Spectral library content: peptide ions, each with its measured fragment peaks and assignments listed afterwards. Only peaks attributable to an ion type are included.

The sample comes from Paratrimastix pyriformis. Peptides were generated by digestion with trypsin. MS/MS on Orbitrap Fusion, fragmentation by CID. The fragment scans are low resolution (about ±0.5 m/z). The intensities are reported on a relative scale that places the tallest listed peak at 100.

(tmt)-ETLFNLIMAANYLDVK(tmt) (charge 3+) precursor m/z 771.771
1192.55[7][b8 13C] 1191.58[9][b8] 1060.61[12][b7] 1051.77[9][y7] 981.68[5][y6 13C]
980.57[12][y6] 969.92[59][b15²⁺] 866.53[11][y5] 862.62[23][b13²⁺] 834.51[7][b5]
806.40[100][b12²⁺] 724.33[12][b11²⁺] 703.47[25][y4] 667.36[31][b10²⁺] 631.95[28][b9²⁺]
596.43[24][b8²⁺] 591.36[9][y3 13C] 590.34[33][y3] 530.87[24][b7²⁺] 476.40[5][y2 13C]
475.37[20][y2] 474.40[11][b6²⁺] 377.36[11][y1 13C] 376.29[61][y1]
Confidence: 0.99

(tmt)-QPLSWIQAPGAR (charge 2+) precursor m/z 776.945
1378.93[3][b11] 1195.88[100][y11] 1178.91[1][y11-H2O 13C] 1177.77[1][y11-H2O] 1153.78[13][b8]
1082.74[8][b7] 985.71[10][y9] 954.53[5][b6] 898.58[6][y8] 841.61[5][b5]
712.39[6][y7] 655.38[4][b4] 637.41[1][b4-H2O] 599.35[4][y6] 568.35[5][b3]
540.46[2][a3] 471.36[3][y5] 400.28[5][y4] 383.27[5][y4-NH3] 358.29[30][b1]
330.29[12][a1]
Confidence: 0.99

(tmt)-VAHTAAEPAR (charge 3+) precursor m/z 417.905
715.36[1][y7] 614.34[4][y6] 544.31[1][y5 13C] 543.28[8][y5] 538.40[1][b3 13C]
537.31[3][b3] 455.41[3][b7²⁺] 446.33[3][b7-H2O²⁺] 412.07[100][prec-H2O³⁺] 390.94[2][b6²⁺]
355.39[4][b5²⁺] 346.34[5][b5-H2O²⁺] 343.33[4][y3] 319.88[6][b4²⁺] 269.30[3][b3²⁺]
Confidence: 0.99

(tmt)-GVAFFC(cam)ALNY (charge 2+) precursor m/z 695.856
1096.77[6][b8 13C] 1095.71[100][b8] 982.56[68][b7] 911.42[33][b6] 787.31[10][y6]
751.40[36][b5] 686.90[87][prec-H2O²⁺] 640.34[14][y5] 604.28[33][b4] 463.24[5][y4-NH3]
457.29[17][b3] 409.14[6][y3] 386.26[9][b2] 296.16[42][y2] 279.15[7][y2-NH3]
Confidence: 0.99